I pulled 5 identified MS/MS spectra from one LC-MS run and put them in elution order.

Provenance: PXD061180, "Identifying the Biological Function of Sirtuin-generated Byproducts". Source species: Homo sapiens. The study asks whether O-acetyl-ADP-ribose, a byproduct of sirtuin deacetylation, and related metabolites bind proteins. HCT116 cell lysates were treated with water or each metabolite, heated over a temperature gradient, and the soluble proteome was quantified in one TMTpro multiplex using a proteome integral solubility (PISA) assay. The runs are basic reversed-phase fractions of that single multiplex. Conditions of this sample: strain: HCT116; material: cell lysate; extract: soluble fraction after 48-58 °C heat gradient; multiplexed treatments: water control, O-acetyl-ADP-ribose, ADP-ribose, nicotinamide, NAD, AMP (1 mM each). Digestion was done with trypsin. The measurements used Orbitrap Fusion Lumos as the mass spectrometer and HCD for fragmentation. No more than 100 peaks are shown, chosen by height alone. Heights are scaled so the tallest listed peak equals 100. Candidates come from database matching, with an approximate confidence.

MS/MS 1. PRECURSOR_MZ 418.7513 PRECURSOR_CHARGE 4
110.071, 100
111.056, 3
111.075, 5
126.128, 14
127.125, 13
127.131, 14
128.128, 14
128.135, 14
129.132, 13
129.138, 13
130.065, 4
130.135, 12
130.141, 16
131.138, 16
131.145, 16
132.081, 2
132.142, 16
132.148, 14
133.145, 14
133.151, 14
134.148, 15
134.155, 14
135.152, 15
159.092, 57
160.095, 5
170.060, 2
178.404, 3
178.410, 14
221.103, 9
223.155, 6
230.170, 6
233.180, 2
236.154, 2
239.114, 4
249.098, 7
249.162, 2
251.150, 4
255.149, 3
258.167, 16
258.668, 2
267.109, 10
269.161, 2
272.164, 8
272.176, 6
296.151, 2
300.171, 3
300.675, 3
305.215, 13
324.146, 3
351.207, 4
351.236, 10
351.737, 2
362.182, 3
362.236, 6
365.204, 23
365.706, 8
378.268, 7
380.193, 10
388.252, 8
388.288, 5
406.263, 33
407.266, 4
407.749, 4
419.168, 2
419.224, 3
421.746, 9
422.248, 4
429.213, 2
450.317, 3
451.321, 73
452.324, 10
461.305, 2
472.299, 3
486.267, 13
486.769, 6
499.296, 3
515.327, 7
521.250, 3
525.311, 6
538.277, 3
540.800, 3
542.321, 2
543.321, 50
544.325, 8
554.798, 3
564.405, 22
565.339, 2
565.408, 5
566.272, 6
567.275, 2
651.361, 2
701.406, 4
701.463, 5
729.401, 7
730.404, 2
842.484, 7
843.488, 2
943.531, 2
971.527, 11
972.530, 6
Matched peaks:
451.321 y1 +K[+304.2071]
564.405 y2 +I
701.463 y3 +H
351.236 y3(2+)
472.299 y5(2+) +LE
565.339 y6(2+) +W
406.263 b1 +[+304.2071]-T
543.321 b2 +H
272.164 b2(2+)
729.401 b3 +W
365.204 b3(2+)
842.484 b4 +L
421.746 b4(2+)
971.527 b5 +E
486.267 b5(2+)
554.798 b6(2+) +H
525.311 b2-18
378.268 a1
515.327 a2
701.406 a3
943.531 a5
223.155 int HI-28
239.114 int EH-28
249.098 int EH-18
251.150 int HI
267.109 int EH
272.176 int WL-28
296.151 int HW-28
300.171 int WL
324.146 int HW
362.182 int LEH-18
380.193 int LEH
429.213 int WLE
566.272 int HWLE
110.071 immonium H
159.092 immonium W
305.215 tag ion
126.128 tag reporter
127.125 tag reporter
127.131 tag reporter
128.128 tag reporter
128.135 tag reporter
129.132 tag reporter
129.138 tag reporter
130.135 tag reporter
130.141 tag reporter
131.138 tag reporter
131.145 tag reporter
132.142 tag reporter
132.148 tag reporter
133.145 tag reporter
133.151 tag reporter
134.148 tag reporter
134.155 tag reporter
135.152 tag reporter
111.075 immonium H isotope
160.095 immonium W isotope
351.737 y3(2+) isotope
365.706 b3(2+) isotope
407.266 b1 isotope
422.248 b4(2+) isotope
452.324 y1 isotope
486.769 b5(2+) isotope
544.325 b2 isotope
565.408 y2 isotope
567.275 int HWLE isotope
730.404 b3 isotope
843.488 b4 isotope
972.530 b5 isotope
Top candidate: [+304.2071]-THWLEHIK[+304.2071]
Match probability: 99%
Calculated mass: 1670.9754 Da
Precursor error: +0.4 ppm
Backbone bonds with an ion: 7 of 7
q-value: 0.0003
Observed mass: 1670.976 Da
Cleavage: one end was not made by the enzyme

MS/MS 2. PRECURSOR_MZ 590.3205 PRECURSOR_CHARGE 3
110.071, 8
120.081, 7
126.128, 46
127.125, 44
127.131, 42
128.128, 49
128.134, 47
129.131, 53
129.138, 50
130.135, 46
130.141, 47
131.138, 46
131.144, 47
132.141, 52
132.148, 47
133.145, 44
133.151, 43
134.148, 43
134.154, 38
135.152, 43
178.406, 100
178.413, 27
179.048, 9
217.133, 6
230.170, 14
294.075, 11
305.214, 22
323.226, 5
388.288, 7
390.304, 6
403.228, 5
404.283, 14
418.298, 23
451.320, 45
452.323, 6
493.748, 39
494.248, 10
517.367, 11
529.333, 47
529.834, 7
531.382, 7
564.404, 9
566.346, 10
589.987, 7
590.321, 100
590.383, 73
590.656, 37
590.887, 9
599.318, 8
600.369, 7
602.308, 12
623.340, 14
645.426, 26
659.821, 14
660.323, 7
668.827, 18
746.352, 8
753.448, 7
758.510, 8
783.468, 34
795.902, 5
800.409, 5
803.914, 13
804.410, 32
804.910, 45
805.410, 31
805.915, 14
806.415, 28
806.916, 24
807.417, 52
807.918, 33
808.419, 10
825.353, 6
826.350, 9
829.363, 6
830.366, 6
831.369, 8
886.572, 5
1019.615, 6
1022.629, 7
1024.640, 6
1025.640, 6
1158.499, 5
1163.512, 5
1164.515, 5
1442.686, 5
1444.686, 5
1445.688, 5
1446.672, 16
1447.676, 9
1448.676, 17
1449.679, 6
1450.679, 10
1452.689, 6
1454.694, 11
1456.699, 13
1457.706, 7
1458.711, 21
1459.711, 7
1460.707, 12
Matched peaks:
451.320 y1 +K[+304.2071]
566.346 y2 +D
800.409 y4 +PD[+21.9819]
493.748 y5(2+) +W
418.298 b1 +[+304.2071]-I
531.382 b2 +L
783.468 b4 +HD
602.308 b7(2+) +WPD[+21.9819]
659.821 b8(2+) +D
390.304 a1
590.321 p(3+)
110.071 immonium H
305.214 tag ion
126.128 tag reporter
127.125 tag reporter
127.131 tag reporter
128.128 tag reporter
128.134 tag reporter
129.131 tag reporter
129.138 tag reporter
130.135 tag reporter
130.141 tag reporter
131.138 tag reporter
131.144 tag reporter
132.141 tag reporter
132.148 tag reporter
133.145 tag reporter
133.151 tag reporter
134.148 tag reporter
134.154 tag reporter
135.152 tag reporter
452.323 y1 isotope
494.248 y5(2+) isotope
590.656 p(3+) isotope
660.323 b8(2+) isotope
Top candidate: [+304.2071]-ILHDWPDDK[+304.2071] with a sodium ion in place of a proton (+21.982 Da); the site is not settled
Match probability: 90%
Observed mass: 1767.940 Da

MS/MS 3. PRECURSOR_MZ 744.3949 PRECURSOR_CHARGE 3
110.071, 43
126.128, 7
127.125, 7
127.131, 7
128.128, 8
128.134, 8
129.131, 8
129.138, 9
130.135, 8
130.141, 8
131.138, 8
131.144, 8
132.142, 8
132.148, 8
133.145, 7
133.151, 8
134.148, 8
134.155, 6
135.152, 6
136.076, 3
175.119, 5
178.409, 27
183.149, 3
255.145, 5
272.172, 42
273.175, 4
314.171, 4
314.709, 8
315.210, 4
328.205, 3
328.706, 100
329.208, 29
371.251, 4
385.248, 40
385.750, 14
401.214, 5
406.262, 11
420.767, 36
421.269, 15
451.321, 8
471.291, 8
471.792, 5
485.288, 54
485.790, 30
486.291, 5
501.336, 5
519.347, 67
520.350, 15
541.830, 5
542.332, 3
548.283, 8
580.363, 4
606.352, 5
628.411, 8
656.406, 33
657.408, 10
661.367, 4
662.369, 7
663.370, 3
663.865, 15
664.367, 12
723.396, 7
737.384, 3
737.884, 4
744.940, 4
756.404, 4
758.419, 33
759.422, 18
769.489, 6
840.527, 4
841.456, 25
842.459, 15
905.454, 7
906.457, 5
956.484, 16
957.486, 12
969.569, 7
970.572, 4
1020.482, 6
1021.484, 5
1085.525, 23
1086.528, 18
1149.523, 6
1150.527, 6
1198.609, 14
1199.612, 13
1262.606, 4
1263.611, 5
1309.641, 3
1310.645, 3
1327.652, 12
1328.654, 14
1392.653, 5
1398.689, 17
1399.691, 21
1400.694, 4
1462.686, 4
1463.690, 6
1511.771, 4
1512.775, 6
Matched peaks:
175.119 y1 +R
272.172 y2 +P
401.214 y3 +E
548.283 y4 +F
661.367 y5 +L
758.419 y6 +P
905.454 y7 +M[+15.9949]
1020.482 y8 +D
1149.523 y9 +E
1262.606 y10 +I
1462.686 y12 +AE
406.262 b1 +[+304.2071]-T
519.347 b2 +L
656.406 b3 +H
328.706 b3(2+)
769.489 b4 +L
385.248 b4(2+)
840.527 b5 +A
420.767 b5(2+)
969.569 b6 +E
485.288 b6(2+)
541.830 b7(2+) +I
606.352 b8(2+) +E
663.865 b9(2+) +D
737.384 b10(2+) +M[+15.9949]
255.145 y2-17
841.456 y7-64
956.484 y8-64
1085.525 y9-64
1198.609 y10-64
1327.652 y11-64
1398.689 y12-64
1511.771 y13-64
501.336 b2-18
628.411 a3
314.171 int LAE
110.071 immonium H
126.128 tag reporter
127.125 tag reporter
127.131 tag reporter
128.128 tag reporter
128.134 tag reporter
129.131 tag reporter
129.138 tag reporter
130.135 tag reporter
130.141 tag reporter
131.138 tag reporter
131.144 tag reporter
132.142 tag reporter
132.148 tag reporter
133.145 tag reporter
133.151 tag reporter
134.148 tag reporter
134.155 tag reporter
135.152 tag reporter
273.175 y2 isotope
329.208 b3(2+) isotope
385.750 b4(2+) isotope
421.269 b5(2+) isotope
485.790 b6(2+) isotope
486.291 b6(2+) 2nd isotope
520.350 b2 isotope
542.332 b7(2+) isotope
657.408 b3 isotope
664.367 b9(2+) isotope
737.884 b10(2+) isotope
759.422 y6 isotope
842.459 y7-64 isotope
906.457 y7 isotope
957.486 y8-64 isotope
970.572 b6 isotope
1021.484 y8 isotope
1086.528 y9-64 isotope
1150.527 y9 isotope
1199.612 y10-64 isotope
1263.611 y10 isotope
1328.654 y11-64 isotope
1399.691 y12-64 isotope
1400.694 y12-64 2nd isotope
1463.690 y12 isotope
1512.775 y13-64 isotope
Top candidate: [+304.2071]-TLHLAEIEDM[+15.9949]PLFEPR
Match probability: 99%
Calculated mass: 2230.1628 Da
Precursor error: +0.0 ppm
Backbone bonds with an ion: 15 of 15
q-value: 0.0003
Observed mass: 2230.163 Da
Cleavage: one end was not made by the enzyme

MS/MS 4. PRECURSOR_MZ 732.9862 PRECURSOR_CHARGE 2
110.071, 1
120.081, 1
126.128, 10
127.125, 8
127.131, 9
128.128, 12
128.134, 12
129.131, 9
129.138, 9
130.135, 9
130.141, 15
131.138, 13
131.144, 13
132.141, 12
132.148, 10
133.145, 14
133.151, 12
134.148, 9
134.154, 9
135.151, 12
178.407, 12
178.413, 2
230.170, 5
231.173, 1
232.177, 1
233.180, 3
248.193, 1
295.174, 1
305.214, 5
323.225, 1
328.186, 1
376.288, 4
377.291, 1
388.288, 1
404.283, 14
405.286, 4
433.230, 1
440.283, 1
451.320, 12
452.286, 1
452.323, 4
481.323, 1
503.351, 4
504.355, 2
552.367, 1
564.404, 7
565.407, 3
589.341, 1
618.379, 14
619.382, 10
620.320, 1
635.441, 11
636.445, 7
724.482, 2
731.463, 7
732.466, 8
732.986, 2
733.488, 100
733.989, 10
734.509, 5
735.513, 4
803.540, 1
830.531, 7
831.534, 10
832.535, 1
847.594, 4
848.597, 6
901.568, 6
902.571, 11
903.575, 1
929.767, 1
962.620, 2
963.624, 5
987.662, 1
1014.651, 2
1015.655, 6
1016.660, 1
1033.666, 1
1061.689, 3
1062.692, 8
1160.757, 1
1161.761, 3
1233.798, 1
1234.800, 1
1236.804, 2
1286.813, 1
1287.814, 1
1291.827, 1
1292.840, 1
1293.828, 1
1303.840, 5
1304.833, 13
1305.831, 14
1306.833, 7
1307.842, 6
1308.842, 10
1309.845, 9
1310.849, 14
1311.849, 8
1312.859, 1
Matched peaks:
451.320 y1 +K[+304.2071]
564.404 y2 +L
635.441 y3 +A
847.594 y5 +IV
962.620 y6 +D
1061.689 y7 +V
404.283 b1 +[+304.2071]-V
503.351 b2 +V
618.379 b3 +D
830.531 b5 +IV
901.568 b6 +A
1014.651 b7 +L
376.288 a1
732.986 p(2+)
328.186 int VDI
305.214 tag ion
126.128 tag reporter
127.125 tag reporter
127.131 tag reporter
128.128 tag reporter
128.134 tag reporter
129.131 tag reporter
129.138 tag reporter
130.135 tag reporter
130.141 tag reporter
131.138 tag reporter
131.144 tag reporter
132.141 tag reporter
132.148 tag reporter
133.145 tag reporter
133.151 tag reporter
134.148 tag reporter
134.154 tag reporter
135.151 tag reporter
377.291 a1 isotope
405.286 b1 isotope
452.323 y1 isotope
504.355 b2 isotope
565.407 y2 isotope
619.382 b3 isotope
636.445 y3 isotope
Top candidate: [+304.2071]-VVDIVALK[+304.2071]
Match probability: 98%
Calculated mass: 1463.9572 Da
Precursor error: +0.4 ppm
Backbone bonds with an ion: 6 of 7
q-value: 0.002
Observed mass: 1463.958 Da
Cleavage: one end was not made by the enzyme

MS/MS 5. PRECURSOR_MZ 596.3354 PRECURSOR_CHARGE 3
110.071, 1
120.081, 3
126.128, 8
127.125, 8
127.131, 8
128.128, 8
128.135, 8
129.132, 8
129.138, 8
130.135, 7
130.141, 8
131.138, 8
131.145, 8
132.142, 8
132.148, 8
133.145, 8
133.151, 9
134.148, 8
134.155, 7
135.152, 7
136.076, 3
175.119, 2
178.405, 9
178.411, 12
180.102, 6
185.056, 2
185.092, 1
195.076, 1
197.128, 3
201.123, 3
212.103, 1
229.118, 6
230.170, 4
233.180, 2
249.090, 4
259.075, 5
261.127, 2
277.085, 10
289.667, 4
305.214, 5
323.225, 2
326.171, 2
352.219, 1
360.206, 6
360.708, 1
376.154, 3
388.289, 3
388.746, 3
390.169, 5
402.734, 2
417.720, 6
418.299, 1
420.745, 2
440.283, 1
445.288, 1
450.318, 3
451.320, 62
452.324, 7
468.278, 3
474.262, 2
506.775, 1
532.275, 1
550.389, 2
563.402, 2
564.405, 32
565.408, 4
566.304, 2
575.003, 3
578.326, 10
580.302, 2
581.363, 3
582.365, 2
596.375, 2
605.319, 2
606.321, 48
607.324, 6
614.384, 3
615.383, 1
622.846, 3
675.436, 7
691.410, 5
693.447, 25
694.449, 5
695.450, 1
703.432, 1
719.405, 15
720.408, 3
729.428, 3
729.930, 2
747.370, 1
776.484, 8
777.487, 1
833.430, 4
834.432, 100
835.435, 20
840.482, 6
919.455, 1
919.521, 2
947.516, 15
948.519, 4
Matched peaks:
451.320 y1 +K[+304.2071]
564.405 y2 +L
693.447 y3 +E
840.482 y4 +M[+15.9949]
420.745 y4(2+)
606.321 b3 +[+304.2071]-D[-18.0106]GF
719.405 b4 +I
834.432 b5 +D
947.516 b6 +L
675.436 y3-18
776.484 y4-64
388.746 y4-64(2+)
468.278 y5-18(2+)
578.326 a3
691.410 a4
919.521 a6
575.003 p-64(3+)
201.123 int ID-28
229.118 int ID
249.090 int M[+15.9949]E-28
259.075 int M[+15.9949]E-18
261.127 int LM[+15.9949]
277.085 int M[+15.9949]E
376.154 int DLM[+15.9949]
390.169 int LM[+15.9949]E
120.081 immonium F
305.214 tag ion
126.128 tag reporter
127.125 tag reporter
127.131 tag reporter
128.128 tag reporter
128.135 tag reporter
129.132 tag reporter
129.138 tag reporter
130.135 tag reporter
130.141 tag reporter
131.138 tag reporter
131.145 tag reporter
132.142 tag reporter
132.148 tag reporter
133.145 tag reporter
133.151 tag reporter
134.148 tag reporter
134.155 tag reporter
135.152 tag reporter
452.324 y1 isotope
565.408 y2 isotope
607.324 b3 isotope
694.449 y3 isotope
695.450 y3 2nd isotope
720.408 b4 isotope
777.487 y4-64 isotope
835.435 b5 isotope
948.519 b6 isotope
Top candidate: [+304.2071]-D[-18.0106]GFIDLM[+15.9949]ELK[+304.2071]
Match probability: 85%
Calculated mass: 1785.9832 Da
Precursor error: +0.7 ppm
Backbone bonds with an ion: 7 of 9
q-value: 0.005
Observed mass: 1785.984 Da